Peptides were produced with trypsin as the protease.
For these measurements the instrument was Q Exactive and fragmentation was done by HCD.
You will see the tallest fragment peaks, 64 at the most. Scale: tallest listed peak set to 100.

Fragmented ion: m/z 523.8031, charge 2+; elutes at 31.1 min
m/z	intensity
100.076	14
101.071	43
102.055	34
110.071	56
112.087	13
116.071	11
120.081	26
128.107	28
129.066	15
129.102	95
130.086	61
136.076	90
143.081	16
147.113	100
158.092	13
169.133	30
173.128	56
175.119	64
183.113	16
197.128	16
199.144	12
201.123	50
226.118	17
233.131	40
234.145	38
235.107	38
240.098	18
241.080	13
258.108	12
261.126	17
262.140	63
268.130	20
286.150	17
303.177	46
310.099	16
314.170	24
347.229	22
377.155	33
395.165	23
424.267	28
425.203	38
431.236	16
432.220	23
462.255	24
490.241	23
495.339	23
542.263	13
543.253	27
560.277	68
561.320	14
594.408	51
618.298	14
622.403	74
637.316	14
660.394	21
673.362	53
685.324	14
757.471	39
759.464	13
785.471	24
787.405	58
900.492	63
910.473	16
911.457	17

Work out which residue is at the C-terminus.
K = lysine.

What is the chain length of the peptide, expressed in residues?
Residues: 9.

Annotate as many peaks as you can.
- Imm-R-17, 112.087
- y_1-18, 129.102
- y_1-17, 130.086
- Imm-Y, 136.076
- y_1, 147.113
- y_2, 262.140
- b_4, 424.267
- y_3, 425.203
- a_6, 594.408
- b_6, 622.403
- a_7, 757.471
- b_7, 785.471
- b_8, 900.492

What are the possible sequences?
1) RGPLVVYDK 0.95